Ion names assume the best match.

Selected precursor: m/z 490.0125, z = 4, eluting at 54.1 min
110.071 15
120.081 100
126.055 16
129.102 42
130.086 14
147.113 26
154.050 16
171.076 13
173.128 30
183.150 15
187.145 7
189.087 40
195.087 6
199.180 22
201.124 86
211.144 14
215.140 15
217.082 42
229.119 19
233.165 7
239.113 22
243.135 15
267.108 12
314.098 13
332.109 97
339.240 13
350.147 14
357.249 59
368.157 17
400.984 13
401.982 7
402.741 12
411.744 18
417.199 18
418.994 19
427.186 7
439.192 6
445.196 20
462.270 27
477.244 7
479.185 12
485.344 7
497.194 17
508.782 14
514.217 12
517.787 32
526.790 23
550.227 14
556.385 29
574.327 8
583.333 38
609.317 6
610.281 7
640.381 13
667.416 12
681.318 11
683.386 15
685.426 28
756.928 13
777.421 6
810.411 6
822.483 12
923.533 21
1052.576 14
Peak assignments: 147.113: y1 +K; 357.249: y3 +PL; 485.344: y4 +K; 556.385: y5 +A; 685.426: y6 +E; 822.483: y7 +H; 411.744: y7(2+); 923.533: y8 +T; 462.270: y8(2+); 1052.576: y9 +E; 526.790: y9(2+); 583.333: y10(2+) +I; 683.386: y12(2+) +SL; 756.928: y13(2+) +F; 217.082: b2 +SE; 332.109: b3 +D; 445.196: b4 +L; 129.102: y1-H2O; 130.086: y1-NH3; 339.240: y3-H2O; 667.416: y6-H2O; 402.741: y7-H2O(2+); 517.787: y9-H2O(2+); 574.327: y10-H2O(2+); 314.098: b3-H2O; 427.186: b4-H2O; 189.087: a2; 417.199: a4; 173.128: internal-SL-CO; 183.150: internal-PL-CO; 201.124: internal-SL; 211.144: internal-PL; 215.140: internal-IE-CO; 229.119: internal-DL; 239.113: internal-TH; 243.135: internal-IE; 267.108: internal-HE; 350.147: internal-ETH-H2O; 368.157: internal-ETH; 439.192: internal-THEA; 110.071: imm(H); 120.081: imm(F)
Best match: SEDLFSLIETHEAKPLK
Conf.: 99%
Other candidates: none
Error: +0.2 ppm
Intensity explained: 81%
Bonds covered: 13 of 16
Protein match: Golgi reassembly-stacking protein 2 (GORASP2, Q9H8Y8)
Residues: 146-162
Protein's organism: Homo sapiens
Residues the ladder does not order: S1-E2, S6-L7, P15-L16

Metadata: The origin of the sample is Homo sapiens. The data were collected using HCD fragmentation.